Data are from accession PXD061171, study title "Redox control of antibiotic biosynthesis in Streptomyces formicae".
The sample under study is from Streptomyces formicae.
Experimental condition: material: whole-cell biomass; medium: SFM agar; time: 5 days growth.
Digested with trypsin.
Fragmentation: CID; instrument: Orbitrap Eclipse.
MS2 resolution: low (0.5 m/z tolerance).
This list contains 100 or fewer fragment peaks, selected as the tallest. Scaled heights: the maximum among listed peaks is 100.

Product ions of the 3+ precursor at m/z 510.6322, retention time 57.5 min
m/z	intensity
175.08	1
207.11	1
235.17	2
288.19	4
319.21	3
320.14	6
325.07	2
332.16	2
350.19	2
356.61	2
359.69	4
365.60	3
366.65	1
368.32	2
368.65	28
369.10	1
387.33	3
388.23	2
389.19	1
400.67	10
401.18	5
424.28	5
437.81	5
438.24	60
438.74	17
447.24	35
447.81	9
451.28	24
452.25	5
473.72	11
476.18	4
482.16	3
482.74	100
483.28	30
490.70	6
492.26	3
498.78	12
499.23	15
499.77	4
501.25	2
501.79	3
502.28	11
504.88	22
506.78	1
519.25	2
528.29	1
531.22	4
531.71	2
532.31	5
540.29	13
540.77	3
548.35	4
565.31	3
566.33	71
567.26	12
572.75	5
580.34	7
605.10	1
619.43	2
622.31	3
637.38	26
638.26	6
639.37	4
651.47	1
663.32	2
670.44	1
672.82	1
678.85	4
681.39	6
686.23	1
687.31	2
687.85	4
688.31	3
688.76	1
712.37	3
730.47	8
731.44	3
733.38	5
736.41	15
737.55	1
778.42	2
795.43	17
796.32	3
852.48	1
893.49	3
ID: [TMTpro]-GIGPTYADK[TMTpro]
Confidence: 0.99
PTMs: a TMTpro tag on the N-terminus and a TMTpro tag on K9 | Chemical formula: C57[13C]14H114N12[15N]4O20 | Mass error: +0.1 ppm | Protein match: Adenylosuccinate synthetase (purA, A0A291QCP7) | Protein positions: 131-139 | Species: Streptomyces formicae | Measured neutral mass: 1528.875 Da
Interpreted peaks: 400.67 [y4^2+], 438.24 [b6-H2O^2+], 447.24 [b6^2+ or a2], 451.28 [y1 or y5^2+], 473.72 [b7-H2O^2+], 482.74 [b7^2+], 504.88 [precursor-H2O^3+], 532.31 [b3], 540.29 [b8^2+], 548.35 [y2-H2O], 566.33 [y2], 567.26 [y2 isotope], 637.38 [y3], 638.26 [y3 isotope], 730.47 [b5], 731.44 [b5 isotope], 893.49 [b6]